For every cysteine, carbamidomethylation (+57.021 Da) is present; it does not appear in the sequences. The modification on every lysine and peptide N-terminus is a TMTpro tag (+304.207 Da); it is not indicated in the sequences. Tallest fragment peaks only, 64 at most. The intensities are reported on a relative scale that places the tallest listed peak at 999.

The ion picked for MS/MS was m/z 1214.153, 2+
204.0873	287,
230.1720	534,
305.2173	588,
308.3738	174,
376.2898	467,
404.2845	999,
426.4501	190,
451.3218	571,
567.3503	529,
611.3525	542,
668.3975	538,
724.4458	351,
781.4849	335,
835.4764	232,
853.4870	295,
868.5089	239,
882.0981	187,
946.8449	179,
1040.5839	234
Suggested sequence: VYTLSTAGQYWELCK
Probability: 99%
Mods: only the fixed ones
Theoretical neutral mass: 2426.2801 Da
Intensity explained: 79%
Protein: Tectonin beta-propeller repeat-containing protein 1 (Tecpr1, Q80VP0)
Residues: 15-29
Observed mass: 2426.291 Da
Annotation: 305.22 = whole tag, 376.29 = a1, 404.28 = b1, 451.32 = y1, 567.35 = b2, 611.35 = y2, 668.40 = b3, 724.45 = y3, 781.48 = b4, 835.48 = y4-H2O, 853.49 = y4, 868.51 = b5, 1040.58 = b7

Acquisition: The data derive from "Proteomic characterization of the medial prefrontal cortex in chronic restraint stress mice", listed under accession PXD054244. The sample comes from Mus musculus. Sample conditions: material: medial prefrontal cortex. Proteins were proteolysed with trypsin. Data were collected on Orbitrap Fusion Lumos.